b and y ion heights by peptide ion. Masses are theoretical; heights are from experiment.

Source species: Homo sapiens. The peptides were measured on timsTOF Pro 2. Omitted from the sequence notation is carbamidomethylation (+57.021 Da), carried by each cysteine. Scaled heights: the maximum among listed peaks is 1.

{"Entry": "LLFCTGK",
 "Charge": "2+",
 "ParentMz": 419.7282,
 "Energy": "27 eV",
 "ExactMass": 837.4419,
 "peak_list": {"204.13": [0.245, "y2+"], "305.18": [0.314, "y3+"], "465.21": [0.296, "y4+"], "612.28": [1.000, "y5+"], "725.37": [0.415, "y6+"]}}

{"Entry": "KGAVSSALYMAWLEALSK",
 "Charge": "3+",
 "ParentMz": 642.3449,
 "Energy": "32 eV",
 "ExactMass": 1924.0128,
 "peak_list": {"418.27": [0.227, "y4+"], "443.26": [0.636, "b5+"], "547.31": [0.409, "y5+"], "660.39": [0.424, "y6+"], "714.41": [0.348, "b8+"], "846.47": [0.727, "y7+"], "877.48": [0.242, "b9+"], "917.51": [1.000, "y8+"], "1008.52": [0.348, "b10+"]}}

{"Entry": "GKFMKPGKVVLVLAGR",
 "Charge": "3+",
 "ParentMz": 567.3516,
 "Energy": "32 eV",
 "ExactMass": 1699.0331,
 "peak_list": {"303.18": [0.209, "y3+"], "333.19": [0.485, "b3+"], "364.24": [0.216, "y7++"], "416.26": [0.507, "y4+"], "437.75": [0.455, "b8++"], "464.23": [0.075, "b4+"], "477.83": [0.187, "y9++"], "487.29": [0.731, "b9++"], "506.34": [0.567, "y10++"], "515.33": [1.000, "y5+"], "536.82": [0.604, "b10++"], "554.86": [0.746, "y11++"], "592.33": [0.381, "b5+"], "593.36": [0.261, "b11++"], "618.91": [0.239, "y12++"], "628.41": [0.709, "y6+"], "689.38": [0.343, "b6+"], "727.48": [0.149, "y7+"], "746.40": [0.149, "b7+"], "826.55": [0.082, "y8+"], "954.65": [0.157, "y9+"], "973.57": [0.269, "b9+"], "1011.67": [0.425, "y10+"], "1108.72": [0.440, "y11+"], "1236.82": [0.187, "y12+"]}}

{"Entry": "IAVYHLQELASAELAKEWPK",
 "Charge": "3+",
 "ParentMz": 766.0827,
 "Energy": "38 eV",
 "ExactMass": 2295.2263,
 "peak_list": {"244.17": [0.775, "y2+"], "284.20": [0.550, "b3+"], "413.23": [0.175, "b7++"], "430.24": [0.525, "y3+"], "436.26": [0.325, "y7++"], "477.76": [0.712, "b8++"], "500.78": [0.675, "y8++"], "534.30": [0.275, "b9++"], "536.30": [0.513, "y9++"], "559.29": [0.712, "y4+"], "569.82": [0.550, "b10++"], "579.81": [0.737, "y10++"], "584.32": [0.737, "b5+"], "613.33": [0.125, "b11++"], "615.33": [0.775, "y11++"], "687.38": [0.312, "y5+"], "697.40": [0.150, "b6+"], "713.37": [0.888, "b13++"], "736.39": [0.500, "y13++"], "758.42": [0.350, "y6+"], "825.46": [0.275, "b7+"], "856.96": [0.538, "y15++"], "871.50": [0.350, "y7+"], "925.49": [0.837, "y16++"], "934.00": [0.162, "b17++"], "954.50": [0.663, "b8+"], "1000.55": [1.000, "y8+"], "1007.03": [0.250, "y17++"], "1056.56": [0.400, "y18++"], "1067.59": [0.312, "b9+"], "1071.58": [0.500, "y9+"], "1138.63": [0.538, "b10+"], "1158.62": [0.513, "y10+"], "1225.66": [0.150, "b11+"], "1229.65": [1.000, "y11+"], "1342.74": [0.125, "y12+"], "1425.74": [0.288, "b13+"], "1471.78": [0.488, "y13+"], "1599.84": [0.125, "y14+"]}}

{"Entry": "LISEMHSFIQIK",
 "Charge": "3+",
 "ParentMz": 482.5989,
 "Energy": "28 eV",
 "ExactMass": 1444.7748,
 "peak_list": {"260.20": [0.900, "y2+"], "388.26": [0.800, "y3+"], "436.75": [0.960, "y7++"], "501.34": [0.540, "y4+"], "502.27": [0.700, "y8++"], "566.79": [0.280, "y9++"], "610.31": [0.260, "y10++"], "648.41": [0.920, "y5+"], "666.85": [1.000, "y11++"], "735.44": [0.480, "y6+"], "872.50": [0.760, "y7+"], "945.45": [0.480, "b8+"], "1003.54": [0.260, "y8+"], "1219.61": [0.220, "y10+"]}}

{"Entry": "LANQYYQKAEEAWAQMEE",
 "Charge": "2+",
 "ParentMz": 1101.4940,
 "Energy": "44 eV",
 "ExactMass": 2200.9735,
 "peak_list": {"408.14": [0.712, "y3+"], "427.23": [0.126, "b4+"], "536.20": [0.942, "y4+"], "590.29": [0.701, "b5+"], "607.24": [1.000, "y5+"], "753.36": [0.149, "b6+"], "793.32": [0.736, "y6+"], "864.36": [0.264, "y7+"], "881.42": [0.241, "b7+"], "993.40": [0.299, "y8+"], "1080.55": [0.276, "b9+"], "1122.44": [0.460, "y9+"], "1193.48": [0.425, "y10+"], "1209.59": [0.264, "b10+"], "1338.63": [0.575, "b11+"], "1409.67": [0.126, "b12+"], "1595.75": [0.264, "b13+"], "1666.79": [0.126, "b14+"]}}

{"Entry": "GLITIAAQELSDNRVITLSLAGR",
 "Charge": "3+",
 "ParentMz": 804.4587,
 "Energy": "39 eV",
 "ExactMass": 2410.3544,
 "peak_list": {"284.20": [0.322, "b3+"], "385.24": [0.276, "b4+"], "416.26": [0.621, "y4+"], "503.29": [0.736, "y5+"], "569.37": [0.402, "b6+"], "600.36": [0.333, "y11++"], "616.38": [0.115, "y6+"], "640.40": [0.115, "b7+"], "701.39": [0.529, "y13++"], "717.43": [0.632, "y7+"], "757.94": [0.494, "y14++"], "822.46": [0.471, "y15++"], "830.51": [0.299, "y8+"], "886.49": [0.310, "y16++"], "898.50": [0.253, "b17++"], "922.01": [0.896, "y17++"], "957.52": [0.908, "y18++"], "1010.59": [0.253, "b10+"], "1014.07": [1.000, "y19++"], "1064.59": [0.896, "y20++"], "1121.13": [0.276, "y21++"]}}